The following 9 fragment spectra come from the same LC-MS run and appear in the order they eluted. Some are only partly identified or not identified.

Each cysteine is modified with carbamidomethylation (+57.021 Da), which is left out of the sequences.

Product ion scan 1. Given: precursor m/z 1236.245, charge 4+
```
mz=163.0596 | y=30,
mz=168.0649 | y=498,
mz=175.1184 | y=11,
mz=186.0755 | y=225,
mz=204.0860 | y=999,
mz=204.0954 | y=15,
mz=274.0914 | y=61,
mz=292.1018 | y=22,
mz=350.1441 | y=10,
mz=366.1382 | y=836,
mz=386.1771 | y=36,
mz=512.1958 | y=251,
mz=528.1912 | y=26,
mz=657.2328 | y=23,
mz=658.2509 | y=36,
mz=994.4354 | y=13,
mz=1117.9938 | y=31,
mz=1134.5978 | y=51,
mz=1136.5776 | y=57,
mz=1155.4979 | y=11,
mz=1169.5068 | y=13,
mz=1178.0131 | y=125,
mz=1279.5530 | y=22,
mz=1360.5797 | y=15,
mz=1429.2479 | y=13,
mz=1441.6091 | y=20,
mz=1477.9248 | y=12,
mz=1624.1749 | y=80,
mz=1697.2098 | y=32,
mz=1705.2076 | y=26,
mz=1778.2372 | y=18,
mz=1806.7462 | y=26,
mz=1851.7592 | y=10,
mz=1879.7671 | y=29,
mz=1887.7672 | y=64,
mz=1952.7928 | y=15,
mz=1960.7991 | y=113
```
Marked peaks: no ion series assigned
ID: no peptide assigned

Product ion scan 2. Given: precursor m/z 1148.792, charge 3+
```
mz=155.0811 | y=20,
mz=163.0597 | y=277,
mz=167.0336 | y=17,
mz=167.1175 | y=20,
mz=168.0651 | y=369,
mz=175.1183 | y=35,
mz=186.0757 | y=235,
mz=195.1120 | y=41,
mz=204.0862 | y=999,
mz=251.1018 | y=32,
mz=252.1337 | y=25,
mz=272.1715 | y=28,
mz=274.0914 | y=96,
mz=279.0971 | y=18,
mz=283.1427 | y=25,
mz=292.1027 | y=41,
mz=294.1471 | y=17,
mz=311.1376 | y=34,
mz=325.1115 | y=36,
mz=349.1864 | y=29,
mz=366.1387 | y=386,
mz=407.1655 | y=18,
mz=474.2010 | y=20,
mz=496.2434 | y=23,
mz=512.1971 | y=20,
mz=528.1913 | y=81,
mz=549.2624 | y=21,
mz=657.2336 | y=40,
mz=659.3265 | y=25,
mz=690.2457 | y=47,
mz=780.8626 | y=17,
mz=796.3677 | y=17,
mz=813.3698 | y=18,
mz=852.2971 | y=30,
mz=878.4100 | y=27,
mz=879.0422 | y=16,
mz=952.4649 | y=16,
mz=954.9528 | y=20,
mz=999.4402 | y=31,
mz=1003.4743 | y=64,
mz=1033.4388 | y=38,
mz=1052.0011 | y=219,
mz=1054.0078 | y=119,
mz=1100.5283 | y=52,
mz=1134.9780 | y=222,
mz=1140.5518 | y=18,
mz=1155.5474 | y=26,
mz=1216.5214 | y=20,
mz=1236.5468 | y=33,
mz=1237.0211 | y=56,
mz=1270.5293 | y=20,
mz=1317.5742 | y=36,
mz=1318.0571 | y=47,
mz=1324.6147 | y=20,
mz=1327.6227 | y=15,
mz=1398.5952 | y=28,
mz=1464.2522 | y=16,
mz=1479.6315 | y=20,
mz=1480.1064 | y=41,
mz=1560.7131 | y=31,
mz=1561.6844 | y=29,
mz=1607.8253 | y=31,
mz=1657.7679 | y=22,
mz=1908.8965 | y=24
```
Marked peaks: HexNAc-2H2O oxonium at 168.0651; HexNAc-H2O oxonium at 186.0757; HexNAc oxonium at 204.0862; a2 at 251.1018; b2 at 279.0971; y2 at 294.1471; HexHexNAc oxonium at 366.1387; y4 at 496.2434; Hex2HexNAc oxonium at 528.1913; y6 at 796.3677; y13-H2O++ at 813.3698; y7-NH3 at 878.4100; Y0++ at 1033.4388; Y1++ at 1134.9780; b11 at 1270.5293; Y4++ at 1398.5952
ID: DYGSQEDFTQVWNTTM[Oxidation]K, glycosylated (about 1378 Da of glycan, composition uncertain) [fairly high, 90%]

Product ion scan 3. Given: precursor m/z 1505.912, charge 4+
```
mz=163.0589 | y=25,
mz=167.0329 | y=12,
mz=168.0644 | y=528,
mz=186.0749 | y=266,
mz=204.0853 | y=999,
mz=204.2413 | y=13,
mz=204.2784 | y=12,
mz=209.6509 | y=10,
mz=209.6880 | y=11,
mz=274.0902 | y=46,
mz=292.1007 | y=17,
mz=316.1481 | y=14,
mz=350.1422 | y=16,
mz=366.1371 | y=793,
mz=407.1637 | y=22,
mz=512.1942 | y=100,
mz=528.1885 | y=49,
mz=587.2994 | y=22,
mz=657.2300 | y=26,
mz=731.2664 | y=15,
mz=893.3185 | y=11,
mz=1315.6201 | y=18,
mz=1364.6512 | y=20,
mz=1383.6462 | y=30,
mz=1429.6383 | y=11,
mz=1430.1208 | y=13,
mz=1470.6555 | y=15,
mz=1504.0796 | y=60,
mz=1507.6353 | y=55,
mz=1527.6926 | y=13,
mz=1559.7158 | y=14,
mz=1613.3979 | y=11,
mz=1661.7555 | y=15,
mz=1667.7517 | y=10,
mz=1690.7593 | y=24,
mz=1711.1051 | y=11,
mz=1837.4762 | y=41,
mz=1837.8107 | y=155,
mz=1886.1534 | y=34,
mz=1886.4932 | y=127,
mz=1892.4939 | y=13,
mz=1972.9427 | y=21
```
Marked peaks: no ion series assigned
ID: unknown

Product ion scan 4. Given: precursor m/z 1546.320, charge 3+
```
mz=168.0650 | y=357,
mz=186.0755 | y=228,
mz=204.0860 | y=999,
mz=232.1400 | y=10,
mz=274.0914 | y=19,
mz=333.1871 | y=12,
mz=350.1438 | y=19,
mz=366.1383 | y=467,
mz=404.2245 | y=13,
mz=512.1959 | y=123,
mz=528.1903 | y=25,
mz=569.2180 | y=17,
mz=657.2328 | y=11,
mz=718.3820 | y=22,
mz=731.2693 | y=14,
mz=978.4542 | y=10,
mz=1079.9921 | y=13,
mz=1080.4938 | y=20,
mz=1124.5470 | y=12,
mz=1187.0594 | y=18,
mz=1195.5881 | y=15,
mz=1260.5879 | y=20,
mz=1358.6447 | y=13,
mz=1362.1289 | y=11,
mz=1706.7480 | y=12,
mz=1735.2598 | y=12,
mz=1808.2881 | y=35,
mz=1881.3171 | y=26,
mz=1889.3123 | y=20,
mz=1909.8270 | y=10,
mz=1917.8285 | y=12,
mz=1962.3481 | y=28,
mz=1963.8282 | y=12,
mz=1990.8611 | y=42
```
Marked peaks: no ion series assigned
ID: no confident match

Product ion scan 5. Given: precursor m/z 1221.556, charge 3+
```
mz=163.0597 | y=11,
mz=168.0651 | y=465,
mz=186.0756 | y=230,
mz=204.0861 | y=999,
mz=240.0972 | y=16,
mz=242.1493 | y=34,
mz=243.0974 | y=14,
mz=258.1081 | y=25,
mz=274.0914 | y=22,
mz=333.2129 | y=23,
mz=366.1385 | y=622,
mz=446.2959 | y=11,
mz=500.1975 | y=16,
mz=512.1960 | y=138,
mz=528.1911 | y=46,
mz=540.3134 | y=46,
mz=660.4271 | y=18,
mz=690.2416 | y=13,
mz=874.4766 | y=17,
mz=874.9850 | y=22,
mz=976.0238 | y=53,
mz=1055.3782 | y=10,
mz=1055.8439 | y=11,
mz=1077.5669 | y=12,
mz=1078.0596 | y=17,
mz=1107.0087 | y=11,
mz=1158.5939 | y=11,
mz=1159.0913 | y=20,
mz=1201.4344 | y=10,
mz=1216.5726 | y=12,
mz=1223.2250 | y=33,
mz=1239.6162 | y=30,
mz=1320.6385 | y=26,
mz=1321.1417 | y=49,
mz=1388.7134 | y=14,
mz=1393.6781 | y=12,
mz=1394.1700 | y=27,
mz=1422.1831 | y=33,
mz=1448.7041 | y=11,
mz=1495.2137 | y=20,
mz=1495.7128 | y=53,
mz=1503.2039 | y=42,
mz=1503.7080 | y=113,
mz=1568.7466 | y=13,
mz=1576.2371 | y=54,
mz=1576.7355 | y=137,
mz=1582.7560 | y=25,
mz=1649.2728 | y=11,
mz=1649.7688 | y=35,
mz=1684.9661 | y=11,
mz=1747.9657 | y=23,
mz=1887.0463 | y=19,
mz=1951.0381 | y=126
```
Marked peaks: HexNAc-2H2O oxonium at 168.0651; HexNAc-H2O oxonium at 186.0756; HexNAc oxonium at 204.0861; b2 at 242.1493; y3 at 333.2129; HexHexNAc oxonium at 366.1385; y4 at 446.2959; HexHexNAcFuc oxonium at 512.1960; Hex2HexNAc oxonium at 528.1911; y6 at 660.4271; Y0++ at 874.4766; Y0++ M+1 at 874.9850; Y1++ at 976.0238; Y2++ at 1077.5669; Y2++ M+1 at 1078.0596; Y3++ at 1158.5939; Y3++ M+1 at 1159.0913; Y4++ at 1239.6162; Y5++ at 1320.6385; Y5++ M+1 at 1321.1417; Y0 at 1747.9657; Y1 at 1951.0381
ID: LQLSNGNM[Oxidation]TLTLLSVK, glycosylated (about 1915 Da of glycan, composition uncertain) [fairly high, 90%]

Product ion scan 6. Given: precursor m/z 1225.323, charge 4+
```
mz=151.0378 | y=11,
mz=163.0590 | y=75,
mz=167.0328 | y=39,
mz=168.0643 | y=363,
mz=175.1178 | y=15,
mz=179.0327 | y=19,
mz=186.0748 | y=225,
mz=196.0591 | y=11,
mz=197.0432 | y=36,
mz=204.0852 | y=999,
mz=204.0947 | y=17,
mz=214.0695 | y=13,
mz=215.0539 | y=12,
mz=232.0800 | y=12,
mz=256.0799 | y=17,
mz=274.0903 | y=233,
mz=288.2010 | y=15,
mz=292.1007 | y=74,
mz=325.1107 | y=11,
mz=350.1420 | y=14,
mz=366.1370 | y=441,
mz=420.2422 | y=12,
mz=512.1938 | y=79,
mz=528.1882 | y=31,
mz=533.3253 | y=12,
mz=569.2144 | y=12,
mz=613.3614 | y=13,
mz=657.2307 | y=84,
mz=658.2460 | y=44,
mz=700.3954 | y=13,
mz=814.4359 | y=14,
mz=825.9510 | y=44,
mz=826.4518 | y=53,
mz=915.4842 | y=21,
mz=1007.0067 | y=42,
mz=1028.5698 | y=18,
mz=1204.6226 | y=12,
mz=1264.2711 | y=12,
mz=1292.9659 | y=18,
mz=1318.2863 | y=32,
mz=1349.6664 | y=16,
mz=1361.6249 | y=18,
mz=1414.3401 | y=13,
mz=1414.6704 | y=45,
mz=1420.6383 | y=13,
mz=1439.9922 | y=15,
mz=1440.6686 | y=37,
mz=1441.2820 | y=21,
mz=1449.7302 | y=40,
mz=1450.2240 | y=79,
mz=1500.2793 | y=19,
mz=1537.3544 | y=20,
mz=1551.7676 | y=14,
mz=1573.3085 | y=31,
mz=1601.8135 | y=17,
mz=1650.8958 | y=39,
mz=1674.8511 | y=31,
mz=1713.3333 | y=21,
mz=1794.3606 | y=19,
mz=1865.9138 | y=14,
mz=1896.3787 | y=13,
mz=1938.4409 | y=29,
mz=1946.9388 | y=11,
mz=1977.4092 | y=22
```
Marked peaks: HexNAc-2H2O oxonium at 168.0643; y1 at 175.1178; HexNAc-H2O oxonium at 186.0748; HexNAc oxonium at 204.0852; NeuAc-H2O oxonium at 274.0903; y2 at 288.2010; NeuAc oxonium at 292.1007; HexHexNAc oxonium at 366.1370; HexHexNAcFuc oxonium at 512.1938; Hex2HexNAc oxonium at 528.1882; y5 at 613.3614; HexHexNAcNeuAc oxonium at 657.2307; y6 at 700.3954; y7 at 814.4359; y15++ at 825.9510; y15++ M+1 at 826.4518; y8 at 915.4842; y9 at 1028.5698; Y1++ at 1500.2793; b14-NH3 at 1551.7676; Y1+Fuc++ at 1573.3085; Y2++ at 1601.8135; y15 at 1650.8958; Y2+Fuc++ at 1674.8511
ID: RSN[Glycan:HexNAc5Hex4Fuc1NeuAc1]YTPITNVPPEVTVLTNSPVELR as its M+1 isotope [fairly high, 90%]
Formula: C204H334N40O97
Bond coverage: 8 of 24
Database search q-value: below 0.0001

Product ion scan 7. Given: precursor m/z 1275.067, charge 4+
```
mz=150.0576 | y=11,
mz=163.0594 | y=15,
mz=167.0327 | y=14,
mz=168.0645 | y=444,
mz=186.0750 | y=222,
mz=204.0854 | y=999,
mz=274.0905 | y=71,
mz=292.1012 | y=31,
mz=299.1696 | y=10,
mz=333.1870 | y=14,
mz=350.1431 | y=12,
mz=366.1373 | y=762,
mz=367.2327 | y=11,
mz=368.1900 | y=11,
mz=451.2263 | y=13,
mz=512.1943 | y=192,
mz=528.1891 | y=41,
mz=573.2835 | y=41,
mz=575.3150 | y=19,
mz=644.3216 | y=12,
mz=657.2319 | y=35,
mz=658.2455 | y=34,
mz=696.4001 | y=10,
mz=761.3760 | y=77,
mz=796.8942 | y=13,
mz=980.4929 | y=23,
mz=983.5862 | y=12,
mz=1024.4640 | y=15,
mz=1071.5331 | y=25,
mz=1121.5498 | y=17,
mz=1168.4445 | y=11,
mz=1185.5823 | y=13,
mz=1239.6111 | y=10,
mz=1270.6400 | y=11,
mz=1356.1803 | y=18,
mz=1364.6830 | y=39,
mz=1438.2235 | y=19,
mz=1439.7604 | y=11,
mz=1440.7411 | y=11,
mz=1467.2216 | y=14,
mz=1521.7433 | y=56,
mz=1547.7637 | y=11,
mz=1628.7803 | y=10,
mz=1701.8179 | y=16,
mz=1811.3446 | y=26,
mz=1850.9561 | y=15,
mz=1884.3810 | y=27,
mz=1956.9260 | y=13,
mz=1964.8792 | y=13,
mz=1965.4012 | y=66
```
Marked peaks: no ion series assigned
ID: no confident match

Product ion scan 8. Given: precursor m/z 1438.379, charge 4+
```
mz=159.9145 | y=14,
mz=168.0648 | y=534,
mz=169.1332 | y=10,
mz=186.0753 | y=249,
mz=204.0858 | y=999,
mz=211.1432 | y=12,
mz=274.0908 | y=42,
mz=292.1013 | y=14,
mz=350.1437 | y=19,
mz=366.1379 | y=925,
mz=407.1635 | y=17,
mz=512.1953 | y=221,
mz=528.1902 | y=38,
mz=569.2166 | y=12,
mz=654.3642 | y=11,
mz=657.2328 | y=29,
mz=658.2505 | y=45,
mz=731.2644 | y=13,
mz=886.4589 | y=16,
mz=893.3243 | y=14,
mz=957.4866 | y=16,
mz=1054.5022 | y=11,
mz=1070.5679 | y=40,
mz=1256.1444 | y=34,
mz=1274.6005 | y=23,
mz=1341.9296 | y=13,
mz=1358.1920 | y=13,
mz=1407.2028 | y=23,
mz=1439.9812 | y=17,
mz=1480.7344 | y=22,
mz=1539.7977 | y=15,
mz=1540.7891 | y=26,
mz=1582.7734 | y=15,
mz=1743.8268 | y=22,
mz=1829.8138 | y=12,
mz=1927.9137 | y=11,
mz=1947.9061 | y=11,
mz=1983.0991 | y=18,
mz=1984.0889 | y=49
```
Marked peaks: no ion series assigned
ID: unassigned

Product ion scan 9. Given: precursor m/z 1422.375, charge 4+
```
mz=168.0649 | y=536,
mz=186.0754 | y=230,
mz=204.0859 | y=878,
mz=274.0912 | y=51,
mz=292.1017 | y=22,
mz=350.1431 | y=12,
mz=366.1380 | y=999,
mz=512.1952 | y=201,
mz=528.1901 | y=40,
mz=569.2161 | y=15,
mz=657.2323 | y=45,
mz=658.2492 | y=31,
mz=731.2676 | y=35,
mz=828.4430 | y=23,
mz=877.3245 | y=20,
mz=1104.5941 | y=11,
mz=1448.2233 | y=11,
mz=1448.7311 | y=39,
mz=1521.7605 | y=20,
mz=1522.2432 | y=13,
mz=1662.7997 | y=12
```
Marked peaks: no ion series assigned
ID: unassigned

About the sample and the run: Tissue samples come in paired C and N pieces from nine donors (G2–G10), possibly cancer and adjacent normal tissue. Plasma and RB samples were processed in triplicate with additional pretreatment variants (SMSC, RPR). The peptides result from digestion with trypsin. For these spectra the fragmentation method was HCD.